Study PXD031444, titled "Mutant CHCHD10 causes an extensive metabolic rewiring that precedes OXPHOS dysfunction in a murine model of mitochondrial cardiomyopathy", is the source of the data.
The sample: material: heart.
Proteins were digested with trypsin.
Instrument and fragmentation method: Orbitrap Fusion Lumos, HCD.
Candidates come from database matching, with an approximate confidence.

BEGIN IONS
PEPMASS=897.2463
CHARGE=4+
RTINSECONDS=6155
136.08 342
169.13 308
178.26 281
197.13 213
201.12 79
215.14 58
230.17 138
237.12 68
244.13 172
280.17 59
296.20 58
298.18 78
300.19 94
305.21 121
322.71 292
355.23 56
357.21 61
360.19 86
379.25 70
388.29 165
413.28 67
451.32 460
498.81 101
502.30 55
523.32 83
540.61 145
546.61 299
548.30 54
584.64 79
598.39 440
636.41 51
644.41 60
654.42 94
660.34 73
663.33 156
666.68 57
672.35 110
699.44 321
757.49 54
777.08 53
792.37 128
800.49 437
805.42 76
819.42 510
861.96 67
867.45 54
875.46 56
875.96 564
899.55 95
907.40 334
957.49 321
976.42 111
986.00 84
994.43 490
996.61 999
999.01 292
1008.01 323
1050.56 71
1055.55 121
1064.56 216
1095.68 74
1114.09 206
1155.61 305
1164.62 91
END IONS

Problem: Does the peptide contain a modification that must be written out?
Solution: Yes, a TMTpro tag on the N-terminus, a TMTpro tag on K9 and a TMTpro tag on K23.

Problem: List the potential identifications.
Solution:
  (tmtpro)-NEDEDSPNK(tmtpro)LYTLVTYVPVTTFK(tmtpro): 0.99

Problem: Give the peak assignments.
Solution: 136.08 imm Y, 169.13 VP-CO internal, 197.13 VP internal, 201.12 VT internal, 215.14 TL internal, 280.17 PVT-H2O internal, 296.20 VPV internal, 298.18 PVT internal, 305.21 cleaved tag, 360.19 YVP internal, 451.32 y1, 498.81 y6^2, 548.30 b2, 598.39 y2, 644.41 PNK(tmtpro) internal, 663.33 b3, 699.44 y3, 757.49 PNK(tmtpro)L internal, 792.37 b4, 800.49 y4, 819.42 b9^2, 867.45 b10-NH3^2, 875.96 b10^2, 899.55 y5, 907.40 b5, 957.49 b11^2, 976.42 b6-H2O, 994.43 b6, 996.61 y6, 999.01 b12-H2O^2, 1008.01 b12^2, 1055.55 b13-H2O^2, 1064.56 b13^2, 1095.68 y7, 1114.09 b14^2, 1155.61 b15-H2O^2, 1164.62 b15^2

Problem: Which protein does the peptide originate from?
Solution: Large ribosomal subunit protein eL31 (Rpl31, P62900), residues 93 to 115.